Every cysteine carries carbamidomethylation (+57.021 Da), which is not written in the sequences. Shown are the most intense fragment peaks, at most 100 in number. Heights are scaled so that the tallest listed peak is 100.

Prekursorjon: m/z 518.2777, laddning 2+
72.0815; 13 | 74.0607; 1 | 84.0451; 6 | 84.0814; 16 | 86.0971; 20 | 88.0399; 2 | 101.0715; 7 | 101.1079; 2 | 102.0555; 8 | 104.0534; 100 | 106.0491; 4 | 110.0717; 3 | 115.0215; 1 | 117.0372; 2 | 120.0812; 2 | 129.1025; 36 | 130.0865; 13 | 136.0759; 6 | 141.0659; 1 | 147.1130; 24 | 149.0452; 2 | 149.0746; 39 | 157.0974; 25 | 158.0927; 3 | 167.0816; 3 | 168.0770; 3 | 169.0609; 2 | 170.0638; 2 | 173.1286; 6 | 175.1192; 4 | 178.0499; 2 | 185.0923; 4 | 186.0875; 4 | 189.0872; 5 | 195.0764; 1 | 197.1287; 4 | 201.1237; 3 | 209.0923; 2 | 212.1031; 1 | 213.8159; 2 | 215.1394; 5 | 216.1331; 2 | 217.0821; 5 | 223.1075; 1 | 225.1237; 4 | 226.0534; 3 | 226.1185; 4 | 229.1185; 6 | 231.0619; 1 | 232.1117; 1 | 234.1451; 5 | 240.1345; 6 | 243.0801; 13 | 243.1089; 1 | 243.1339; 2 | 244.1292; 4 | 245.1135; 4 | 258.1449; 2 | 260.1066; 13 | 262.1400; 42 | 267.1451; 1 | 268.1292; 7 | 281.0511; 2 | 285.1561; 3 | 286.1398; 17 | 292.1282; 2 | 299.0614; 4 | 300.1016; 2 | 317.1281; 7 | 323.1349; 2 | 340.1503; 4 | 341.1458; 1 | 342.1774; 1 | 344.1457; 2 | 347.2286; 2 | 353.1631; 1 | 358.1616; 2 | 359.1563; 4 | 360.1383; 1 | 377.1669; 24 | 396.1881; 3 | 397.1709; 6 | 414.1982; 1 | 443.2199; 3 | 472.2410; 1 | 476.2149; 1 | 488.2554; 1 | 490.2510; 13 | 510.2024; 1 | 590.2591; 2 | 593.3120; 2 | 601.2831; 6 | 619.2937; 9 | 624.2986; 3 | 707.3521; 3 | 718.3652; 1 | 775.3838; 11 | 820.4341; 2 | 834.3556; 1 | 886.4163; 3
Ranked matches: {"PSYQNVISK": "likely"}
Assignments: {"72.08": "Imm-V", "84.05": "Imm-Q-NH3", "84.08": "Imm-K-NH3", "86.10": "Imm-L/I", "101.07": "Imm-Q", "101.11": "Imm-K", "129.10": "y1-H2O", "130.09": "y1-NH3", "136.08": "Imm-Y", "147.11": "y1", "157.10": "a2", "167.08": "b2-H2O", "185.09": "b2", "215.14": "y4-NH3++", "216.13": "y2-H2O", "234.15": "y2", "347.23": "y3", "476.21": "b4", "590.26": "b5"}

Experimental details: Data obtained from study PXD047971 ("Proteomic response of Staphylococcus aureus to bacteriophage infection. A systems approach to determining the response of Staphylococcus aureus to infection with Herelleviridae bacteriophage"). The sample material stems from Staphylococcus aureus. Recorded for this sample: strain: SA191REV (sequence type 239); material: cells; medium: LB. Protein digestion was performed with trypsin. Tandem mass spectra were obtained on Q Exactive HF.